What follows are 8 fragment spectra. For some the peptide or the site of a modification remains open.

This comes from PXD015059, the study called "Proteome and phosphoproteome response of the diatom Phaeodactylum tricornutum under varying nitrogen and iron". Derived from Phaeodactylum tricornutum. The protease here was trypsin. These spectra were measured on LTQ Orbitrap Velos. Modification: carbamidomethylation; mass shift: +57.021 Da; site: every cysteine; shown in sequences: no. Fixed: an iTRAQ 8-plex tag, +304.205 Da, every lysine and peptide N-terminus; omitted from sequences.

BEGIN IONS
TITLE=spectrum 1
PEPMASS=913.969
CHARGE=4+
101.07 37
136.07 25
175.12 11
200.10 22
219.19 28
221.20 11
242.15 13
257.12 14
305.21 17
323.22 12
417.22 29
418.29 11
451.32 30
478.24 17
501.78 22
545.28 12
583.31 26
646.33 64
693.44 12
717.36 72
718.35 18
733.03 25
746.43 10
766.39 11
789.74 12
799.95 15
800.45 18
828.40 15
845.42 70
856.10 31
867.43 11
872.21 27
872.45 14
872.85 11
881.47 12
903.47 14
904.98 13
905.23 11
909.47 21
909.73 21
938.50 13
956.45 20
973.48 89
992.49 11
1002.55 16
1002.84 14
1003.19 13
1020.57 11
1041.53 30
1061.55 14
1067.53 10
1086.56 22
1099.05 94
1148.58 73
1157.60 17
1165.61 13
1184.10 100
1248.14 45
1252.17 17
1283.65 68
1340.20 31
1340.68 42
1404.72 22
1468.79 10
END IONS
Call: AQLEQQYVSLM[Oxidation]AHYVDVAQALQQATQNQR via the M+1 peak, 90%; alternatively AQLEQQYVSLMAH[Oxidation]YVDVAQALQQATQNQR via the M+1 peak, 5%
Positional isomers that this scan does not fully resolve.
Modifications: oxidation on M11 | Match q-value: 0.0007 | Neutral mass: 3651.847 Da (M+1 peak)
Assignments (first sequence): 175.12 = y1 | 417.22 = y3 | 545.28 = y4 | 646.33 = y5 | 717.36 = y6 | 845.42 = y7 | 973.48 = y8 | 1086.56 = y9 | 1157.60 = y10 | 746.43 = b4 | 1002.55 = b6 | 1165.61 = b7 | 1041.53 = b15^2 | 1099.05 = b16^2 | 1148.58 = b17^2 | 1184.10 = b18^2 | 1248.14 = b19^2 | 1283.65 = b20^2 | 1340.20 = b21^2 | 828.40 = y7-NH3 | 956.45 = y8-NH3 | 478.24 = y8-H2O^2 | 909.47 = precursor-NH3^4 | 200.10 = internal AQ | 242.15 = internal QL | 257.12 = internal QQ | 101.07 = imm. Q | 136.07 = imm. Y | 305.21 = tag ion | 909.73 = precursor-NH3^4 isotope

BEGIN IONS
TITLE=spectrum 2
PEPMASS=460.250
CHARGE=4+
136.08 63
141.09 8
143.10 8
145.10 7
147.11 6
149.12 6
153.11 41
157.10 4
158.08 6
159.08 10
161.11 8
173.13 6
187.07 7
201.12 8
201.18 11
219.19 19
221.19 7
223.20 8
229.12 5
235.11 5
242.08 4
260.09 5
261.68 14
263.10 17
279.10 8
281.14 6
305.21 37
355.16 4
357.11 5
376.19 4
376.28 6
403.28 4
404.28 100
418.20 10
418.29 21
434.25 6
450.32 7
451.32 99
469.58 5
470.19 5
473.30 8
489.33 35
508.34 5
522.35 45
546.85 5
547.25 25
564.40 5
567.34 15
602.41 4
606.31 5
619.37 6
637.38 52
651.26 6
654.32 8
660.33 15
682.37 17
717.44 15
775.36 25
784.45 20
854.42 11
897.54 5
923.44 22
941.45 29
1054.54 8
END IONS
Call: VYDN[Deamidated]GSLFDAK, 95%
Modifications: deamidation on N4 | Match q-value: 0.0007 | Neutral mass: 1836.971 Da
Assignments: 451.32 = y1 | 522.35 = y2 | 261.68 = y2^2 | 637.38 = y3 | 784.45 = y4 | 897.54 = y5 | 404.28 = b1 | 567.34 = b2 | 682.37 = b3 | 854.42 = b5 | 941.45 = b6 | 1054.54 = b7 | 619.37 = y3-H2O | 923.44 = b6-H2O | 376.28 = a1 | 159.08 = internal DA-CO | 173.13 = internal SL-CO | 187.07 = internal DA | 201.12 = internal SL | 235.11 = internal FD-CO | 242.08 = internal N[Deamidated]GS-H2O | 260.09 = internal N[Deamidated]GS | 263.10 = internal FD | 279.10 = internal YD | 376.19 = internal LFD | 136.08 = imm. Y | 305.21 = tag ion

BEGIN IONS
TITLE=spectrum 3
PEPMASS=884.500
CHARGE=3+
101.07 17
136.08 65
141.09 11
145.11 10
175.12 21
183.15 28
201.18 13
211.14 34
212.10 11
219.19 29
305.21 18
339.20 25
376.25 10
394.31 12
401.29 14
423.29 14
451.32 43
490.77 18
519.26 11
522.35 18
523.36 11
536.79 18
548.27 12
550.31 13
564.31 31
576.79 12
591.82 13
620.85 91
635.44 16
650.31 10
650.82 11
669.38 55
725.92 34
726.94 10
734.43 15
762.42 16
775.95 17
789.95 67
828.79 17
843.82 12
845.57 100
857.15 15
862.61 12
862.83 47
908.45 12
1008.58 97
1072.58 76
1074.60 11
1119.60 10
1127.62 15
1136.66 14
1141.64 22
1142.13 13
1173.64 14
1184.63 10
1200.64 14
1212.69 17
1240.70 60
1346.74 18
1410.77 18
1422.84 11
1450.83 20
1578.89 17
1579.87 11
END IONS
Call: AADRVYFLPIQPNVVM[Oxidation]DIIR via the M+1 peak, 99%
Modifications: oxidation on M16 | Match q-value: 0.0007 | Neutral mass: 2650.478 Da (M+1 peak)
Assignments: 175.12 = y1 | 401.29 = y3 | 762.42 = y6 | 1072.58 = y9 | 536.79 = y9^2 | 1200.64 = y10 | 1410.77 = y12 | 376.25 = b1 | 490.77 = b6^2 | 1127.62 = b7 | 564.31 = b7^2 | 1240.70 = b8 | 620.85 = b8^2 | 669.38 = b9^2 | 1450.83 = b10 | 725.92 = b10^2 | 1578.89 = b11 | 789.95 = b11^2 | 1008.58 = y9-CH4SO | 591.82 = y10-H2O^2 | 1173.64 = b18-NH3^2 | 1422.84 = a10 | 862.83 = precursor-CH4SO^3 | 183.15 = internal LP-CO | 211.14 = internal LP | 212.10 = internal PN | 339.20 = internal PIQ | 101.07 = imm. Q | 136.08 = imm. Y | 305.21 = tag ion

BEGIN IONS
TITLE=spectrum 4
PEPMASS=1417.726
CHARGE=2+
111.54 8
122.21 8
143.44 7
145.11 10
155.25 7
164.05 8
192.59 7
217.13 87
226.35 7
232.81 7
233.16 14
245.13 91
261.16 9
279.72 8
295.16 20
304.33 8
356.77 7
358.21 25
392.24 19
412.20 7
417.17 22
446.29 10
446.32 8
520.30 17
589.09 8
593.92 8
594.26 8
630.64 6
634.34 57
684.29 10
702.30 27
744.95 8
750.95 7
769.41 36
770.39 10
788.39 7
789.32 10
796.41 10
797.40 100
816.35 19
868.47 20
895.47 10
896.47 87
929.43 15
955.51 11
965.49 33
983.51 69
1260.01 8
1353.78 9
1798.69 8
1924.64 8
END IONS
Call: SQNYVSPGFDGLDNLITGLPFLY, 90%
Modifications: only the fixed ones | Neutral mass: 2833.437 Da | Specificity: one end was not made by the enzyme
Assignments: 295.16 = y2 | 392.24 = b1 | 520.30 = b2 | 634.34 = b3 | 797.40 = b4 | 896.47 = b5 | 983.51 = b6 | 965.49 = b6-H2O | 769.41 = a4 | 868.47 = a5 | 955.51 = a6 | 358.21 = internal LPF | 417.17 = internal PGFD

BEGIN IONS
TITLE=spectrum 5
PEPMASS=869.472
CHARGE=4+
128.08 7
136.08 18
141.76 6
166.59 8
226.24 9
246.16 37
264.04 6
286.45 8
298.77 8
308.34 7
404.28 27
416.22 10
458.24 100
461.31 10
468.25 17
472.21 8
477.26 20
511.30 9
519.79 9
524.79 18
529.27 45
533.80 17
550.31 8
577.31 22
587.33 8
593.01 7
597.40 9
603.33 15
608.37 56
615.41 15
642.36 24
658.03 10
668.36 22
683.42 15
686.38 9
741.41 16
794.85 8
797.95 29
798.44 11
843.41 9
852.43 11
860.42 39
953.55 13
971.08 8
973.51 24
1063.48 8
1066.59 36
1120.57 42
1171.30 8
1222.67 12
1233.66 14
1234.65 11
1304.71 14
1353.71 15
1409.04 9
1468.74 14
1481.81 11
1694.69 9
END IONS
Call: VGFPM[Oxidation]TISSLQLGVGSIYALFLW[Dioxidation]LAPDAR, 85%
Modifications: oxidation on M5 and dioxidation on W23 | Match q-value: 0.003 | Neutral mass: 3473.859 Da
Assignments: 246.16 = y2 | 458.24 = y4 | 529.27 = y5 | 642.36 = y6 | 860.42 = y7 | 973.51 = y8 | 1120.57 = y9 | 1233.66 = y10 | 1304.71 = y11 | 404.28 = b1 | 608.37 = b3 | 1066.59 = b7 | 1481.81 = b11 | 416.22 = internal SSLQ | 136.08 = imm. Y

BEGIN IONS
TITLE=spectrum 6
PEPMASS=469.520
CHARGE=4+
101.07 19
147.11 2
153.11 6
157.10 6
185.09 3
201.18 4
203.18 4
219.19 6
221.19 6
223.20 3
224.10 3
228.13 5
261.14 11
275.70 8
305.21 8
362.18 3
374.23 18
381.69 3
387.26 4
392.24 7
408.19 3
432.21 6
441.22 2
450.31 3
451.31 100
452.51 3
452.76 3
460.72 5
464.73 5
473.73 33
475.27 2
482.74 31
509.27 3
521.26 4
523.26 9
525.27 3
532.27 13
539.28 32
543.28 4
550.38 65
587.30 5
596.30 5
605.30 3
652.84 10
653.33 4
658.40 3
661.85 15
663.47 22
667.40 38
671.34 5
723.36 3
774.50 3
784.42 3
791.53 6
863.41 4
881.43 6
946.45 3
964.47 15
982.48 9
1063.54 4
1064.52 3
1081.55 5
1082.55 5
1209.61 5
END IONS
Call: SM[Oxidation]PSGTTVQIVK via the M+3 peak, 99%
Modifications: oxidation on M2 | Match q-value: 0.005 | Neutral mass: 1874.051 Da (M+3 peak)
Assignments: 451.31 = y1 | 550.38 = y2 | 275.70 = y2^2 | 663.47 = y3 | 791.53 = y4 | 667.40 = y10^2 | 392.24 = b1 | 539.28 = b2 | 723.36 = b4 | 881.43 = b6 | 982.48 = b7 | 1081.55 = b8 | 1209.61 = b9 | 774.50 = y4-NH3 | 658.40 = y10-H2O^2 | 521.26 = b2-H2O | 863.41 = b6-H2O | 964.47 = b7-H2O | 1063.54 = b8-H2O | 157.10 = internal PS-CO | 185.09 = internal PS | 228.13 = internal VQ | 543.28 = internal PSGTTV | 101.07 = imm. Q | 305.21 = tag ion | 1082.55 = b8 isotope

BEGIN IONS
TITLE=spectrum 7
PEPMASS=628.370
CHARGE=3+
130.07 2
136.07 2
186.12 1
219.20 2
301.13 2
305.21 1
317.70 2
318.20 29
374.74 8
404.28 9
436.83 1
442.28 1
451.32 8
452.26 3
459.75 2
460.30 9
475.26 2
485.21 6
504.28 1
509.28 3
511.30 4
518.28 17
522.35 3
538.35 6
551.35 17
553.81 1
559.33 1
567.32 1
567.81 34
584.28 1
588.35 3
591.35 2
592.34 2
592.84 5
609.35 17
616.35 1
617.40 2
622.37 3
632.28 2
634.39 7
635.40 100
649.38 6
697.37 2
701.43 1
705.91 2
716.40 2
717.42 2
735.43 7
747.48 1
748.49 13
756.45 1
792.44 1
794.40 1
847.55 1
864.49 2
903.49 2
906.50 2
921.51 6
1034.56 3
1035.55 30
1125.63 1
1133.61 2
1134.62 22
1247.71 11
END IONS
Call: VFPSWNVLPSK via the M+1 peak, 99%
Modifications: only the fixed ones | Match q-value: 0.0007 | Neutral mass: 1882.088 Da (M+1 peak)
Assignments: 451.32 = y1 | 538.35 = y2 | 635.40 = y3 | 318.20 = y3^2 | 748.49 = y4 | 374.74 = y4^2 | 847.55 = y5 | 404.28 = b1 | 551.35 = b2 | 735.43 = b4 | 921.51 = b5 | 1035.55 = b6 | 1134.62 = b7 | 1247.71 = b8 | 617.40 = y3-H2O | 717.42 = b4-H2O | 903.49 = b5-H2O | 301.13 = internal WN | 485.21 = internal PSWN | 584.28 = internal PSWNV | 697.37 = internal PSWNVL | 305.21 = tag ion

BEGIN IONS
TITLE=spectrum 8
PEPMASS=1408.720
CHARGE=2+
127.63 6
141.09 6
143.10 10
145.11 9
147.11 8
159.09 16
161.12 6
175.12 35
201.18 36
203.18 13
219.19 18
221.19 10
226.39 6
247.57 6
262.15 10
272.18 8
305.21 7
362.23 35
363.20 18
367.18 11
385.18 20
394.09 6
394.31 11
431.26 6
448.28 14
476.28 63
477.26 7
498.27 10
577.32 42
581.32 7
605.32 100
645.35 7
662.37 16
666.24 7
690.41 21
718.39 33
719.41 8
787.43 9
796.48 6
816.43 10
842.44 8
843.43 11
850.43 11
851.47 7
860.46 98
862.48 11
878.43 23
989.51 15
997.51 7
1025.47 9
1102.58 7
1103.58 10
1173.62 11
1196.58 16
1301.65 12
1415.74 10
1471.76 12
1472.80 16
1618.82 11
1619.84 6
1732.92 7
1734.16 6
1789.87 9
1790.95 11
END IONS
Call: GNEICFGNFGLQALEPTWITSR via the M+2 peak, 60%; alternatively GNEICFGNFGLQ[Deamidated]ALEPTWITSR via the M+1 peak, 40%
A deamidated peptide is hard to tell from a heavier isotope of the unmodified one.
Neutral mass: 2815.425 Da (M+2 peak)
Assignments (first sequence): 175.12 = y1 | 262.15 = y2 | 363.20 = y3 | 662.37 = y5 | 860.46 = y7 | 989.51 = y8 | 1102.58 = y9 | 1173.62 = y10 | 1732.92 = y15 | 362.23 = b1 | 476.28 = b2 | 605.32 = b3 | 718.39 = b4 | 878.43 = b5 | 1196.58 = b8 | 645.35 = y5-NH3 | 842.44 = y7-H2O | 843.43 = y7-NH3 | 448.28 = a2 | 577.32 = a3 | 690.41 = a4 | 850.43 = a5 | 367.18 = internal PTW-H2O | 385.18 = internal PTW | 498.27 = internal PTWI | 159.09 = imm. W | 305.21 = tag ion | 1103.58 = y9 isotope